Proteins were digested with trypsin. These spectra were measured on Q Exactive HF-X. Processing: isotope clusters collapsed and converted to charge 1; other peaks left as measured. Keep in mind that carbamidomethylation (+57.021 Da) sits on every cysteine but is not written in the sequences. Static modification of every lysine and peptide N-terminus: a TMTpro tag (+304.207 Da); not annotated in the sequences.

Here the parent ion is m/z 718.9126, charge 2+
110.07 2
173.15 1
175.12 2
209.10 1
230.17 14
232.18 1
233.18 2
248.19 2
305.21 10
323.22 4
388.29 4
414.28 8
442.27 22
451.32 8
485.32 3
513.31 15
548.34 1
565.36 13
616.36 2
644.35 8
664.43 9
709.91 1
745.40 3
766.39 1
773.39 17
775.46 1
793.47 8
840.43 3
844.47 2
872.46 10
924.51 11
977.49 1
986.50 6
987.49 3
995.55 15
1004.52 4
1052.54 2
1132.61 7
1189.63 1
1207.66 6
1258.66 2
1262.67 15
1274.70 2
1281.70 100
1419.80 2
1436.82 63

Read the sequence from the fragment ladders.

Charge 2+ and m/z 718.9126 put the neutral mass of the precursor at 1435.811 Da.

Starting from water plus a proton (19.018), the y series reads from the C-terminus:
y1 451.32: +432.30 = K(+304.21)
y2 565.36: +114.04 = N
y3 664.43: +99.07 = V
y4 793.47: +129.04 = E
y5 924.51: +131.04 = M
y6 995.55: +71.04 = A
Last y ion to whole peptide (MH+): 441.27 = H with the terminal +304.21

For the b series, read from the N-terminus and start from a proton (1.007):
b1 442.27: +441.26 = H with the terminal +304.21
b2 513.31: +71.04 = A
b3 644.35: +131.04 = M
b4 773.39: +129.04 = E
b5 872.46: +99.07 = V
b6 986.50: +114.04 = N
The gap from the last b ion to the whole peptide (MH+, less water) is 432.31, which corresponds to K(+304.21)

Assigned peptide HAMEVNK, theoretical mass 1435.810 Da.

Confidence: 99%
Ion assignments: [(451.32, "y1"), (565.36, "y2"), (664.43, "y3"), (793.47, "y4"), (924.51, "y5"), (995.55, "y6"), (442.27, "b1"), (513.31, "b2"), (644.35, "b3"), (773.39, "b4"), (872.46, "b5"), (986.50, "b6"), (548.34, "y2-NH3"), (775.46, "y4-H2O"), (414.28, "a1"), (485.32, "a2"), (616.36, "a3"), (745.40, "a4"), (844.47, "a5"), (709.91, "prec-H2O^2"), (1436.82, "prec"), (110.07, "H immonium"), (305.21, "tag ion"), (987.49, "b6 iso1")]